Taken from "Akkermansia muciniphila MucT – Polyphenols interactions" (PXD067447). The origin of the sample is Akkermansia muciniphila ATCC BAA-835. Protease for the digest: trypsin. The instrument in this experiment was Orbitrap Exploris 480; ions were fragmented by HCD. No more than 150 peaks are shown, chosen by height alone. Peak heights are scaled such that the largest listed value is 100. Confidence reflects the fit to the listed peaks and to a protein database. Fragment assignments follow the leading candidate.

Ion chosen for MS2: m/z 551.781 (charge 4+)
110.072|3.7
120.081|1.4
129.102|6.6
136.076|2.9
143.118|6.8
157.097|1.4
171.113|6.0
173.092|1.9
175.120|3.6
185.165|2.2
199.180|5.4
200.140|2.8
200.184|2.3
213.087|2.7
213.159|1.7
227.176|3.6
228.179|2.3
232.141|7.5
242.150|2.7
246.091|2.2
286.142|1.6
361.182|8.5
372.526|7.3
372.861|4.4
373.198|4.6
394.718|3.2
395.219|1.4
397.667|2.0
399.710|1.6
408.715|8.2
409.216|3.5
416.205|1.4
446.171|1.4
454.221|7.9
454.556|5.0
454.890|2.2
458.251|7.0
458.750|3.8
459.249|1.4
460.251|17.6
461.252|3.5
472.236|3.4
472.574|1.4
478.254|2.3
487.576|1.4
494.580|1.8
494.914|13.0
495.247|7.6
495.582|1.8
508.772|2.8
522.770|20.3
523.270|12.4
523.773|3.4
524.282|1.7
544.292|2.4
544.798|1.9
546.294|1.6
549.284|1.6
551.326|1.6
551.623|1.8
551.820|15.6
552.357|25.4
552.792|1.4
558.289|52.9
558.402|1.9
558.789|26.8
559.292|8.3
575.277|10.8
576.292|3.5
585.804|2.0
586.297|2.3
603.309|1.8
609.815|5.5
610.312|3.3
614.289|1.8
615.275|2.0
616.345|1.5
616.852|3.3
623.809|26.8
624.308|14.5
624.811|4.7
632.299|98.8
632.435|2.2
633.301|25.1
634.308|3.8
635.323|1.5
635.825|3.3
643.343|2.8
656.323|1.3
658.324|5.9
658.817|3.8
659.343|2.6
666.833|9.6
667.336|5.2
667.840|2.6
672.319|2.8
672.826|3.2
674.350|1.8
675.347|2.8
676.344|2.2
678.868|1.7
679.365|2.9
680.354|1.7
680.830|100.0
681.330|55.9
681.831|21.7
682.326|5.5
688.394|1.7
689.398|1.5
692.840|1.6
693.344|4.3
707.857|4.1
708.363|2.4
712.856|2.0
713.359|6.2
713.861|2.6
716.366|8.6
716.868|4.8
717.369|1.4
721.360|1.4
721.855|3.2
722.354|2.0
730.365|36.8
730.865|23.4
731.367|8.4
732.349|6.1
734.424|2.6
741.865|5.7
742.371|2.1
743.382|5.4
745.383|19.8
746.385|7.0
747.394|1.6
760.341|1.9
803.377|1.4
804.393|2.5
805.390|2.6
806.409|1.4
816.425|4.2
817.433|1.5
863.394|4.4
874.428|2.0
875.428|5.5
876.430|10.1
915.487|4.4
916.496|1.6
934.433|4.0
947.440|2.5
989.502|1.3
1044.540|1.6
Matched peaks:
680.830  b12(2+)
632.299  y6
681.330  b12(2+) isotope
558.289  b10(2+)
730.365  b13(2+)
558.789  b10(2+) isotope
623.809  b11(2+)
633.301  y6 isotope
730.865  b13(2+) isotope
681.831  b12(2+) 2nd isotope
522.770  b9(2+)
745.383  y7
460.251  y4
624.308  b11(2+) isotope
523.270  b9(2+) isotope
575.277  y5
361.182  y3
731.367  b13(2+) 2nd isotope
559.292  b10(2+) 2nd isotope
408.715  b7(2+)
454.221  b12(3+)
232.141  y2
372.526  b10(3+)
746.385  y7 isotope
458.251  b8(2+)
143.118  IG-CO internal
171.113  IG internal
658.324  b18(3+)
682.326  b12(2+) 3rd isotope
454.556  b12(3+) isotope
624.811  b11(2+) 2nd isotope
373.198  y7(2+)
372.861  b10(3+) isotope
915.487  b8
816.425  b7
458.750  b8(2+) isotope
634.308  y6 2nd isotope
110.072  imm H
175.120  y1
461.252  y4 isotope
409.216  ATHV internal
523.773  b9(2+) 2nd isotope
721.855  b13-NH3(2+)
672.826  b12-NH3(2+) isotope
679.365  b6
672.319  b12-NH3(2+)
805.390  y15-NH3(2+)
246.091  MN internal
185.165  VI-CO internal
454.890  b12(3+) 2nd isotope
615.275  y6-NH3
722.354  b13-NH3(2+) isotope
173.092  AT internal
614.289  y6-H2O
213.159  VI internal
549.284  b10-H2O(2+)
916.496  b8 isotope
399.710  b7-H2O(2+)
1044.540  b9
747.394  y7 2nd isotope
286.142  IGD internal
817.433  b7 isotope
459.249  b8(2+) 2nd isotope
416.205  b11(3+)
806.409  b15-H2O(2+)
446.171  EAMN internal
721.360  b13-H2O(2+)
Call: HRVNATHVEAMNVIGDVEGR
Posterior probability: 99%
Elemental formula: C91H150N32O30S; Intensity explained: 72%; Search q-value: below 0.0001; Protein's organism: Akkermansia muciniphila; Precursor neutral mass: 2203.095 Da; Order not fixed by the main ion series: H1-T6